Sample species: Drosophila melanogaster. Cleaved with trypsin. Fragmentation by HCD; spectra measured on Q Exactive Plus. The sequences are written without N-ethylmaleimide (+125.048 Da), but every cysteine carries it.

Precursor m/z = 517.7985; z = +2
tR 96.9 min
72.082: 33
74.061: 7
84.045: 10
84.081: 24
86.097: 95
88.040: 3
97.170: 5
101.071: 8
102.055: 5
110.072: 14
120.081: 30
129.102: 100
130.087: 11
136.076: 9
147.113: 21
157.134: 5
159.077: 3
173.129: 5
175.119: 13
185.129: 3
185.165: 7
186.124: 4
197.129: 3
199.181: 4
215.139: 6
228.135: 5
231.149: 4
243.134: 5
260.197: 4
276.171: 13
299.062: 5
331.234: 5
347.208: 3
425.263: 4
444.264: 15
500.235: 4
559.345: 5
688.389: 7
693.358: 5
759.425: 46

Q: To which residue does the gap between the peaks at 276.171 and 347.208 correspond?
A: The gap amounts to 71.037; the matching residue is alanine (A) at residue mass 71.037.

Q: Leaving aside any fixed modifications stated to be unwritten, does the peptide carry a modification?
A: None.

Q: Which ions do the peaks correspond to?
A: y1 = 147.11 | y2 = 260.20 | y3 = 331.23 | y5 = 559.35 | y6 = 688.39 | y7 = 759.43 | y8^2 = 444.26 | b2 = 276.17 | b3 = 347.21 | y1-18 = 129.10 | y1-17 = 130.09 | internal AL-28 = 157.13 | internal AL = 185.13 | internal EL-28 = 215.14 | internal EL = 243.13 | imm(E-18) = 84.05 | imm(K-17) = 84.08 | imm(L/I) = 86.10 | imm(D) = 88.04 | imm(E) = 102.06 | imm(F) = 120.08

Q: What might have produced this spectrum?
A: FKAELDALK - 99%

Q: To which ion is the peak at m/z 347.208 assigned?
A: m/z 347.208 represents b3, namely the first 3 residues (FKA), charge 1+.

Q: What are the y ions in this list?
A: y1, y2, y3, y5, y6, y7 and y8.